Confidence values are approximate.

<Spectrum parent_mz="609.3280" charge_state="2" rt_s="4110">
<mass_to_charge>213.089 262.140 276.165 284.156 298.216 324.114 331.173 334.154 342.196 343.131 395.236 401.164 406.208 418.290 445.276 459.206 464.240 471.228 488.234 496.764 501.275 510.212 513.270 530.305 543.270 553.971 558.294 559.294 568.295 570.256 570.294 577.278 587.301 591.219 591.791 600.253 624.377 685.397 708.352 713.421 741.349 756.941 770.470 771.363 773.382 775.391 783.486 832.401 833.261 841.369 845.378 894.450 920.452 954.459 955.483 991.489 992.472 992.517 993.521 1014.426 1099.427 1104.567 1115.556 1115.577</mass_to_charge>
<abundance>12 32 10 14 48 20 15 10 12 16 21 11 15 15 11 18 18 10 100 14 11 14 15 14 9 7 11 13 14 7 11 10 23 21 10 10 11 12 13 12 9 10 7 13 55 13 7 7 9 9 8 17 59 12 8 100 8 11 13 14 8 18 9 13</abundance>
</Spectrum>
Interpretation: IIAFWVPEDK - 99%
PTMs: none
Chemical formula: C60H88N12O15
Theoretical neutral mass: 1216.6492 Da
Share of listed intensity explained: 41%
Bond coverage: 7 of 9
Source protein: Eukaryotic translation initiation factor 3 subunit B (EIF3B, P55884)
Organism: Homo sapiens
Neutral mass: 1216.641 Da
Specificity: one end was not made by the enzyme
Peak identities: 262.140 (y_2+), 298.216 (b_3+), 334.154 (internal-FW), 445.276 (b_4+), 488.234 (y_4+), 587.301 (y_5+), 773.382 (y_6+), 920.452 (y_7+), 991.489 (y_8+), 1104.567 (y_9+)

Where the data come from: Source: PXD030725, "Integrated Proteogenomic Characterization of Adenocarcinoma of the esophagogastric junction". Sample source (organism): Homo sapiens. Peptides were produced with trypsin as the protease. The instrument in this experiment was autoflex.